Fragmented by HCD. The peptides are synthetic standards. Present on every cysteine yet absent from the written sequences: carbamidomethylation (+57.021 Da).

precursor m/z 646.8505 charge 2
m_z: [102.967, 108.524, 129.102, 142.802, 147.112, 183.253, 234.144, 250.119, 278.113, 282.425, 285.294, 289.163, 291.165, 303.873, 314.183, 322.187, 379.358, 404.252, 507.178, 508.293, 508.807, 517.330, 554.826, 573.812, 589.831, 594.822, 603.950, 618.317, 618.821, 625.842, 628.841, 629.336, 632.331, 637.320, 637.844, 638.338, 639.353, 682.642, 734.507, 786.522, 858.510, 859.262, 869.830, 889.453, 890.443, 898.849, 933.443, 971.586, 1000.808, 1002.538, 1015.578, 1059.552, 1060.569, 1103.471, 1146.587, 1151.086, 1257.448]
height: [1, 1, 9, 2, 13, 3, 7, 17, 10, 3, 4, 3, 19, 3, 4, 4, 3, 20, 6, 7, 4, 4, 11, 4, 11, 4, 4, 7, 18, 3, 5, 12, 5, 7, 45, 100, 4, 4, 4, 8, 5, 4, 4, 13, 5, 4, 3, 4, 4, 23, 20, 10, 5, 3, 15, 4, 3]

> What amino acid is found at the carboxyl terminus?
Lysine, i.e. K.

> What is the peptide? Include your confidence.
1. NYGGDRIILGSK - 0.99

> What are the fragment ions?
| m/z | ion |
|---|---|
| 638.34 | precursor-NH3(2+) |
| 637.84 | precursor-H2O(2+) |
| 1002.54 | b9 |
| 1015.58 | y10 |
| 404.25 | y4 |
| 291.17 | y3 |
| 250.12 | a2 |
| 1146.59 | b11 |
| 889.45 | b8 |
| 147.11 | y1 |
| 589.83 | y11(2+) |
| 278.11 | b2 |
| 1059.55 | b10 |
| 129.10 | y1-H2O |
| 786.52 | y7 |
| 508.29 | y10(2+) |
| 234.14 | y2 |
| 507.18 | b5 |
| 517.33 | y5 |

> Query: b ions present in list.
b2, b5, b8, b9, b10 and b11.

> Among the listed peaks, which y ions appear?
y1, y2, y3, y4, y5, y7, y10 and y11.

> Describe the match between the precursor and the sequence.
The error is -1.5 ppm relative to the theoretical m/z of 646.8515.